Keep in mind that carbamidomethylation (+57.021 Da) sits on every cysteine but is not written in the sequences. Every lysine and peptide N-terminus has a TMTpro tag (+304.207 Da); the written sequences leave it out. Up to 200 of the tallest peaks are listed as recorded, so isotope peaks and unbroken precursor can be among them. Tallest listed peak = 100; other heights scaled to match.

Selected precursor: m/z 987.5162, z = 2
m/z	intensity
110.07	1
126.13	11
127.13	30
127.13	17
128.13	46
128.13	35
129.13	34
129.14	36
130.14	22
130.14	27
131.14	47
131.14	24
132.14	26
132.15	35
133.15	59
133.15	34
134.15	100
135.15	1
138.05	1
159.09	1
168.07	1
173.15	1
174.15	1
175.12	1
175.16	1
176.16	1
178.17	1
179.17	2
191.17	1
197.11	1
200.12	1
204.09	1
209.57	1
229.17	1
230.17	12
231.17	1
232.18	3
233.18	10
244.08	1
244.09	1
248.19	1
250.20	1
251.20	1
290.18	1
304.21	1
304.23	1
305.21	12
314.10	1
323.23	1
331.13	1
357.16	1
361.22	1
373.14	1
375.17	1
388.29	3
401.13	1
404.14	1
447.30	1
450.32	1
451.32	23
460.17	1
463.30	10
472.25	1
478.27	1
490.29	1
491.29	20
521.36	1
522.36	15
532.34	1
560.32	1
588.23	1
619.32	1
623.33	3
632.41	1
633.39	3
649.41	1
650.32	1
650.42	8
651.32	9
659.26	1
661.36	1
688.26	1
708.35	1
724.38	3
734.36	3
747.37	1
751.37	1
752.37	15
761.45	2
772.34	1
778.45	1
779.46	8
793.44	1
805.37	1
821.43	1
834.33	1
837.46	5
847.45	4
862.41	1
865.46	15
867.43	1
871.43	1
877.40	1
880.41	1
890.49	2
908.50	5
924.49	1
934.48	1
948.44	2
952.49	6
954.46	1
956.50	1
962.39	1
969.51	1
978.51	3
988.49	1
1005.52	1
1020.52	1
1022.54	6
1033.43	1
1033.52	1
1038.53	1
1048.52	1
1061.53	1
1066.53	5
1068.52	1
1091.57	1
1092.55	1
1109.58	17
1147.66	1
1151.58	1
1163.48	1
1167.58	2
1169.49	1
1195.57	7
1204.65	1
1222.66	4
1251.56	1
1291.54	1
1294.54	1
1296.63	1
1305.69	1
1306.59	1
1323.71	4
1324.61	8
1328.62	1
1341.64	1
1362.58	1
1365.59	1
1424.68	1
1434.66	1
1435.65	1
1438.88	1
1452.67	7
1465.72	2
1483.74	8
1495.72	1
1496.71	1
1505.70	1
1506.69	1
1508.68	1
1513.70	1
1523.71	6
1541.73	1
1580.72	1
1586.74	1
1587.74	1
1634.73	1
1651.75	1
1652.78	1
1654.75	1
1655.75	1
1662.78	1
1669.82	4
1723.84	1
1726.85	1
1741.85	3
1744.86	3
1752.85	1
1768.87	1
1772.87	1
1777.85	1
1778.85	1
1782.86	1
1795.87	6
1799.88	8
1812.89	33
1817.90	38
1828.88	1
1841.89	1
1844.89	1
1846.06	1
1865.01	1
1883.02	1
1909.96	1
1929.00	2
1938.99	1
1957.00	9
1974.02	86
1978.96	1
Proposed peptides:
1. WCTISNEEQAK (99%)
Modifications: only the fixed ones | Chemical formula: C73[13C]14H138N18[15N]4O27S | Precursor error: +0.2 ppm | Explained intensity: 83% | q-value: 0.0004 | Neutral mass: 1973.018 Da | Order taken from the database: none
Marked peaks: 134.15: reporter | 1974.02: precursor | 133.15: reporter | 131.14: reporter | 128.13: reporter | 129.14: reporter | 128.13: reporter | 132.15: reporter | 133.15: reporter | 129.13: reporter | 127.13: reporter | 130.14: reporter | 132.14: reporter | 131.14: reporter | 451.32: y(1) | 130.14: reporter | 491.29: b(1) | 1109.58: y(7) | 127.13: reporter | 522.36: y(2) | 752.37: b(3) | 865.46: b(4) | 305.21: tag ion | 126.13: reporter | 463.30: a(1) | 651.32: b(2) | 1324.61: b(8) | 779.46: y(4) | 650.42: y(3) | 1483.74: y(10) | 1195.57: b(7) | 1452.67: b(9) | 952.49: b(5) | 1523.71: b(10) | 1022.54: y(6) | 1066.53: b(6) | 908.50: y(5) | 837.46: a(4) | 1222.66: y(8) | 1323.71: y(9) | 847.45: b(4)-H2O | 978.51: precursor-H2O²⁺ | 623.33: a(2) | 633.39: y(3)-NH3 | 724.38: a(3) | 734.36: b(3)-H2O | 1465.72: y(10)-H2O | 1167.58: a(7) | 761.45: y(4)-H2O | 890.49: y(5)-H2O | 1048.52: b(6)-H2O | 1092.55: y(7)-NH3 | 1424.68: a(9) | 934.48: b(5)-H2O | 1091.57: y(7)-H2O | 1005.52: y(6)-NH3 | 632.41: y(3)-H2O | 1296.63: a(8) | 924.49: a(5) | 1305.69: y(9)-H2O | 1038.53: a(6) | 1506.69: b(10)-NH3 | 1435.65: b(9)-NH3 | 1495.72: a(10) | 1434.66: b(9)-H2O | 357.16: internal-CTI-H2O | 1204.65: y(8)-H2O | 159.09: imm W | 244.09: internal-NE | 135.15: reporter | 1505.70: b(10)-H2O | 460.17: internal-SNEE | 1496.71: a(10) M+1 | 375.17: internal-CTI | 331.13: internal-SNE | 373.14: internal-NEE

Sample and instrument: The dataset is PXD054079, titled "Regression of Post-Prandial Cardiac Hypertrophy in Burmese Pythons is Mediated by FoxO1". Species sampled: Python bivittatus. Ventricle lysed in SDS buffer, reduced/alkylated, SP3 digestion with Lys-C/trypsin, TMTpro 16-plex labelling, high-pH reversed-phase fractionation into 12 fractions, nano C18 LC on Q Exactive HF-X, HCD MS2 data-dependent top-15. Sample conditions: material: heart ventricle tissue; mixed: pooled feeding timepoints (TMT multiplex). The proteins had been digested by trypsin. The experiment used Q Exactive HF-X as its mass spectrometer. Multiply charged fragments may be listed at their singly charged m/z, since the data were charge-deconvoluted.